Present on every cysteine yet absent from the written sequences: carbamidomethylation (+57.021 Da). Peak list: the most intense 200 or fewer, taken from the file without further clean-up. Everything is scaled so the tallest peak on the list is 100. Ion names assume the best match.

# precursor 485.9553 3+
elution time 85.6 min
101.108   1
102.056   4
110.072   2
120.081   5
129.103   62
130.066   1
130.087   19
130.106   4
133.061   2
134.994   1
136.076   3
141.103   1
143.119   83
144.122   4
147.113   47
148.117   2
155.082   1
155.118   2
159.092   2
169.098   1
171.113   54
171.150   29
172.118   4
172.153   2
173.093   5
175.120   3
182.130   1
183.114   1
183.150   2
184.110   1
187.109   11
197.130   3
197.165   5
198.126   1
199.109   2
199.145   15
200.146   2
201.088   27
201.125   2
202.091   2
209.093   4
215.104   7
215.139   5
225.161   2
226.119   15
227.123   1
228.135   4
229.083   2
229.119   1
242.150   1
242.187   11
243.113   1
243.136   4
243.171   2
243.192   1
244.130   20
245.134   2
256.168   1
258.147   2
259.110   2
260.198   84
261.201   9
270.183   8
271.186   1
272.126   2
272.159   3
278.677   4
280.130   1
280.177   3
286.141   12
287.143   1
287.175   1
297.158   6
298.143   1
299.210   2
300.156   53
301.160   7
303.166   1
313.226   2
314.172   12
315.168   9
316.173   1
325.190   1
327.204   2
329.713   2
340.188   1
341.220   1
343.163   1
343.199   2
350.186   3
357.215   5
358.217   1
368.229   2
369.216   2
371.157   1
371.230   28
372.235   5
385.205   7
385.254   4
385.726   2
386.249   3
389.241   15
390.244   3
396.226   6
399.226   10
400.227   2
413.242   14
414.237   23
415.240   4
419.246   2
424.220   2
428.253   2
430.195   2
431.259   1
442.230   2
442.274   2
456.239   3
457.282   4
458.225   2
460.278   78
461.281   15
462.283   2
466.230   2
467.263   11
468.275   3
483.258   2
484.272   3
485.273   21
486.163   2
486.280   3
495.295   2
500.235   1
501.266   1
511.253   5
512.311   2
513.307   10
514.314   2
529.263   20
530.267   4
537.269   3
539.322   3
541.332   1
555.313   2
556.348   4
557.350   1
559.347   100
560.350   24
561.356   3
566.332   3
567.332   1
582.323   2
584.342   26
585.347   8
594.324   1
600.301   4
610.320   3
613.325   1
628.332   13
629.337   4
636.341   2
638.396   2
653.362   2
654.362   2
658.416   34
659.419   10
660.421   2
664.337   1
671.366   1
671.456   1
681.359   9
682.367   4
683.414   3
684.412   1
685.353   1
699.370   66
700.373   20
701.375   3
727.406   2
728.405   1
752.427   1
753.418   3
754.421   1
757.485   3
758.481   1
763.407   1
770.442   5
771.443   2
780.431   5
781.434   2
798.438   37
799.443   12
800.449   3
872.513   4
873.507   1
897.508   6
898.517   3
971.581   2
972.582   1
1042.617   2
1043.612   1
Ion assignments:
- y1 +K, 147.113
- y2 +L, 260.198
- y3 +E, 389.241
- y4 +A, 460.278
- y5 +V, 559.347
- y5^2, 280.177
- y6 +V, 658.416
- y6^2, 329.713
- y7 +V, 757.485
- y8 +D, 872.513
- y9 +V, 971.581
- y10 +A, 1042.617
- b2 +GI, 171.113
- b3 +D, 286.141
- b4 +K, 414.237
- b6 +AV, 584.342
- b7 +D, 699.370
- b7^2, 350.186
- b8 +V, 798.438
- b9 +V, 897.508
- y1-H2O, 129.103
- y1-NH3, 130.087
- y2-H2O, 242.187
- y2-NH3, 243.171
- y3-H2O, 371.230
- y5-H2O, 541.332
- b4-H2O, 396.226
- b4-NH3^2, 199.109
- b5-H2O, 467.263
- b6-H2O, 566.332
- b7-H2O, 681.359
- b8-H2O, 780.431
- a2, 143.119
- a3, 258.147
- a6, 556.348
- a8, 770.442
- int. VV-CO, 171.150
- int. AE-CO, 173.093
- int. VD-CO, 187.109
- int. VV, 199.145
- int. AE, 201.088
- int. ID-CO, 201.125
- int. VD, 215.104
- int. EL-CO, 215.139
- int. ID, 229.119
- int. EL, 243.136
- int. DK, 244.130
- int. VVA, 270.183
- int. KAV, 299.210
- int. VAE, 300.156
- int. VDV, 314.172
- int. DKA, 315.168
- int. IDK, 357.215
- int. VVAE, 399.226
- int. VDVV, 413.242
- int. IDKA, 428.253
- imm. K, 101.108
- imm. E, 102.056
- y1-H2O 13C, 130.106
- a2 13C, 144.122
- y1 13C, 148.117
- b2 13C, 172.118
- int. VV-CO 13C, 172.153
- int. VV 13C, 200.146
- int. AE 13C, 202.091
- int. DK 13C, 245.134
- y2 13C, 261.201
- int. VVA 13C, 271.186
- b3 13C, 287.143
- int. VAE 13C, 301.160
- int. DKA 13C, 316.173
- int. IDK 13C, 358.217
- y3-H2O 13C, 372.235
- y3 13C, 390.244
- int. VVAE 13C, 400.227
- b4 13C, 415.240
- y4 13C, 461.281
- y4 13C2, 462.283
- a6 13C, 557.350
- y5 13C, 560.350
- y5 13C2, 561.356
- b6-H2O 13C, 567.332
- b6 13C, 585.347
- y6 13C, 659.419
- y6 13C2, 660.421
- b7-H2O 13C, 682.367
- b7 13C, 700.373
- b7 13C2, 701.375
- a8 13C, 771.443
- b8-H2O 13C, 781.434
- b8 13C, 799.443
- b8 13C2, 800.449
- b9 13C, 898.517
- y9 13C, 972.582
- y10 13C, 1043.612
Candidate: GIDKAVDVVVAELK (firm, 99%)
Chemical formula: C65H114N16O21; Theoretical neutral mass: 1454.8344 Da; Share of listed intensity explained: 81%; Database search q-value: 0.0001; Organism: Kuenenia stuttgartiensis; Observed mass: 1454.844 Da; Order taken from the database: G1-I2

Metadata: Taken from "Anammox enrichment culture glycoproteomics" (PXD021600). Species in the dataset: Candidatus Kuenenia stuttgartensis and Candidatus Brocadia sapporoensis. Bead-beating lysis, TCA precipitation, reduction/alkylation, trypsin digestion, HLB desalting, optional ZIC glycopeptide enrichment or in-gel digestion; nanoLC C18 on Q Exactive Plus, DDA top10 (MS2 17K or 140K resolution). Recorded for this sample: material: enrichment culture biomass. Proteins were cut into peptides with trypsin. Fragmentation mode: HCD.